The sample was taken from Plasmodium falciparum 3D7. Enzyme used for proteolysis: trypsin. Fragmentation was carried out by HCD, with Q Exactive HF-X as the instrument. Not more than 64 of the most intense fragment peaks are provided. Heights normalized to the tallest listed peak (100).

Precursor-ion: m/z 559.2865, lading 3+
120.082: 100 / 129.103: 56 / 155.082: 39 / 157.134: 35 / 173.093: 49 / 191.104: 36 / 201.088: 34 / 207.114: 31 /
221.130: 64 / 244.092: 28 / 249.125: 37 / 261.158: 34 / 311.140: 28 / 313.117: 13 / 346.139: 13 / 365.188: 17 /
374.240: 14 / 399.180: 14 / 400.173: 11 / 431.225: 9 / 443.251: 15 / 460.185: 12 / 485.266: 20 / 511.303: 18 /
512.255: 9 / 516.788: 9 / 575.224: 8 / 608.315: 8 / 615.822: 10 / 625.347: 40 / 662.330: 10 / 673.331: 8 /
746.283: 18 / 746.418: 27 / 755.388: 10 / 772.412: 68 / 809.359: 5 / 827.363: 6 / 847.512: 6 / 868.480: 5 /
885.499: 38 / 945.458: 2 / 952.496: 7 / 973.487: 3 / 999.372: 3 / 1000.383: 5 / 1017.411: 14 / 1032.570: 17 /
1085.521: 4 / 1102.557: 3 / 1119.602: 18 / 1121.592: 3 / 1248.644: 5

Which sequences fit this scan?
1. EALNESFLFNHLNK (99%)

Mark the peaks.
120.082 [immonium F], 129.103 [y1-H2O], 173.093 [a2], 201.088 [b2], 244.092 [internal NE], 261.158 [y2], 374.240 [y3], 399.180 [internal FNH], 443.251 [y7 2+], 511.303 [y4], 516.788 [y8 2+], 608.315 [y5-NH3], 615.822 [y10-H2O 2+], 625.347 [y5], 673.331 [y11-NH3 2+], 755.388 [y6-NH3], 772.412 [y6], 868.480 [y7-NH3], 885.499 [y7], 1032.570 [y8], 1119.602 [y9], 1248.644 [y10]